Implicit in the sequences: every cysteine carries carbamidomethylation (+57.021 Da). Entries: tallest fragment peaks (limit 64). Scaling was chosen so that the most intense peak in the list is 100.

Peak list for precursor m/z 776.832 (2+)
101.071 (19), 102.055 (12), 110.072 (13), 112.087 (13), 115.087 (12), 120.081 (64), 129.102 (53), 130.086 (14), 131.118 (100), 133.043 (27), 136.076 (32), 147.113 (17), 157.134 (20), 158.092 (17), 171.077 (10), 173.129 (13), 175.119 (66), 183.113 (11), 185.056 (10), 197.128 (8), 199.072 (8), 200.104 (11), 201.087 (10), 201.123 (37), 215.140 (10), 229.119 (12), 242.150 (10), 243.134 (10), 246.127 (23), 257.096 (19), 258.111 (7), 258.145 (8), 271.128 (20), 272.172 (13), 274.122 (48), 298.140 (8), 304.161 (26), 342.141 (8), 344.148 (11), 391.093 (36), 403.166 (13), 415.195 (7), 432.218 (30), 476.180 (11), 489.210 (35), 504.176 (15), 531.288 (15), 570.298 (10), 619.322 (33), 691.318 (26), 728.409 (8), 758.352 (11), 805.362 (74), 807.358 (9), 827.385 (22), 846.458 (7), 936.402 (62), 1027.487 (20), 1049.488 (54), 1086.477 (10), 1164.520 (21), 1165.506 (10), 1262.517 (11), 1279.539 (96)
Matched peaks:
- y1, 175.119
- y2, 304.161
- y3, 432.218
- y4, 531.288
- y5, 691.318
- y6, 805.362
- y7, 936.402
- y8, 1049.488
- y9, 1164.520
- y10, 1279.539
- b2, 274.122
- b4, 504.176
- y1-NH3, 158.092
- y3-NH3, 415.195
- y10-NH3, 1262.517
- a2, 246.127
- a4, 476.180
- DL-CO internal, 201.123
- DL internal, 229.119
- QE internal, 258.111
- N[Deamidated]DL internal, 344.148
- CN[Deamidated]D internal, 391.093
- imm(Q), 101.071
- imm(E), 102.055
- imm(R-NH3), 112.087
- imm(C(cam)), 133.043
Top candidate: LCN[Deamidated]DLMNCVQER
Conf.: 0.99
Calculated monoisotopic mass: 1551.6480 Da
Bonds covered: 10 of 11
Source protein: Protein kinase C and casein kinase substrate in neurons protein 1 (PACSIN1, Q9BY11)
Protein positions: 38-49

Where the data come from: Organism of origin: Homo sapiens. Sample details: run type: fraction series; material: post-mortem brain tissue; clinical group: dementia; fraction: ERLIC fraction 12. Protease for the digest: trypsin. Fragmentation | HCD.